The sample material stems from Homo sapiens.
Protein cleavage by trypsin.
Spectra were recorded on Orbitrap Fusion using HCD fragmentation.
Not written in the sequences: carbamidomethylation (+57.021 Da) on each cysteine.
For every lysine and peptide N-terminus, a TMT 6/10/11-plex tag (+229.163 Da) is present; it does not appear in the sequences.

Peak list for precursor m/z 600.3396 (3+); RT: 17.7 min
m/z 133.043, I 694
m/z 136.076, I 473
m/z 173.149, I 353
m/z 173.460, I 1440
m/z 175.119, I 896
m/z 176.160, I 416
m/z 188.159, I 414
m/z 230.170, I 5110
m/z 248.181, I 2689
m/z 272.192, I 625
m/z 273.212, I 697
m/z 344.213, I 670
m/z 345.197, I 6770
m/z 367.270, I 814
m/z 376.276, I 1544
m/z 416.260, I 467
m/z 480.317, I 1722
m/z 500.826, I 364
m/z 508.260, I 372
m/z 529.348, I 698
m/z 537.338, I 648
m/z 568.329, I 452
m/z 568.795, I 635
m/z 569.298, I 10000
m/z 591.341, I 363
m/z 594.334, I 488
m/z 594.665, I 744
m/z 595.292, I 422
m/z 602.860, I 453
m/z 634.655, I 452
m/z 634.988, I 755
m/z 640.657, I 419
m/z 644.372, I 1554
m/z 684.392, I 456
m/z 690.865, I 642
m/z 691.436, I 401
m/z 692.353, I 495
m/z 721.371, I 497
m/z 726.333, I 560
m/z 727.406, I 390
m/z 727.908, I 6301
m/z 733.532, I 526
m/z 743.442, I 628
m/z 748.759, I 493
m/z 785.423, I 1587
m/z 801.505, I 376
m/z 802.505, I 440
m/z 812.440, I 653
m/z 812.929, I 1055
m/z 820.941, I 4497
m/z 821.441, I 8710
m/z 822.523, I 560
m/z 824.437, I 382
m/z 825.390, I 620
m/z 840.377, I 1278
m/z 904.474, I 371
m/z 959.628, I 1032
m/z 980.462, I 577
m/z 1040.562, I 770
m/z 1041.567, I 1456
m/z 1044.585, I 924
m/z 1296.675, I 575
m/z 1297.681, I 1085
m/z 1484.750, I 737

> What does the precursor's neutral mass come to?
A neutral mass of 1797.997 Da follows from (m/z − 1.00728) × 3.

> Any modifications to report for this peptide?
Yes, deamidation on N1.

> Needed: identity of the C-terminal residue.
K, that is, lysine.

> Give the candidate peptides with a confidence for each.
N[Deamidated]SYMNPEKK
Certainty: 99%

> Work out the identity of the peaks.
345.197 b1; 727.908 y8++; 230.170 cleaved tag; 480.317 y4++; 376.276 y1; 840.377 b5; 959.628 y4; 367.270 y2++; 594.665 precursor-NH3+++; 537.338 y5++; 726.333 b4; 733.532 y2; 594.334 precursor-H2O+++; 136.076 imm(Y); 684.392 y7++; 602.860 y6++; 595.292 b3